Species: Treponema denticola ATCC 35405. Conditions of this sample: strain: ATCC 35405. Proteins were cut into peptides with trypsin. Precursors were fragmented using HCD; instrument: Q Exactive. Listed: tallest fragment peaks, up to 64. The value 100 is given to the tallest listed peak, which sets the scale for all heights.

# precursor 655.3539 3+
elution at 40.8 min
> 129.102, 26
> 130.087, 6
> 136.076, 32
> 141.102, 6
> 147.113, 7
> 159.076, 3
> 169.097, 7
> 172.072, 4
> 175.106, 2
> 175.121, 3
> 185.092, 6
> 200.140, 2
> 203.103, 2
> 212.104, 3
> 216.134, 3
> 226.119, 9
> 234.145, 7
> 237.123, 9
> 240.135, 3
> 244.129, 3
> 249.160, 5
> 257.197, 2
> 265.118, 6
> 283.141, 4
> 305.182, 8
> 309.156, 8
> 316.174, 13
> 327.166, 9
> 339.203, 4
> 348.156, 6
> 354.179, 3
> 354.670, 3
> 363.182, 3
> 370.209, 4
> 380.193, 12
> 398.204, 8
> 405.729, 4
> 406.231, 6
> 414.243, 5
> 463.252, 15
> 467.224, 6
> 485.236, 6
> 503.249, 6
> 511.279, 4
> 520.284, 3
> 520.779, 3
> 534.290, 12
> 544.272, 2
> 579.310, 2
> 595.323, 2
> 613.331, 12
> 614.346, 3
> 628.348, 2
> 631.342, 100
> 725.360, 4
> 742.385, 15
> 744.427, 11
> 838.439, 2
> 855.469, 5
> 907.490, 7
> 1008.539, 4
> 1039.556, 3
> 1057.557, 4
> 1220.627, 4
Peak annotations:
ion	m/z
y7	631.342
imm(Y)	136.076
b2 2+	129.102
y5	463.252
b7	742.385
y7 2+	316.174
y7-H2O	613.331
y6	534.290
y8	744.427
int. PAGT	327.166
int. PAG	226.119
int. TY-CO	237.123
y3	305.182
int. PAGTA	398.204
int. PA	169.097
y1	147.113
y2	234.145
y9	907.490
int. TY	265.118
int. PAGTAS	485.236
y4	406.231
int. TT-H2O	185.092
int. PA-CO	141.102
y1-NH3	130.087
b8	855.469
y10	1008.539
b7-NH3	725.360
int. NG	172.072
b11	1220.627
int. IPAG	339.203
b10	1057.557
b10-H2O 2+	520.284
int. GT	159.076
b10-H2O	1039.556
b7-NH3 2+	363.182
y2-H2O	216.134
b2	257.197
b8-NH3	838.439
int. TT	203.103
int. TT-CO	175.106
b6	628.348
Sequence: KKEANGNITTYIPAGTASK
Reliability: very high
Modifications: none
Chemical formula: C85H142N24O29
Monoisotopic mass: 1963.0375 Da
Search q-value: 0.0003
Taxon: Treponema denticola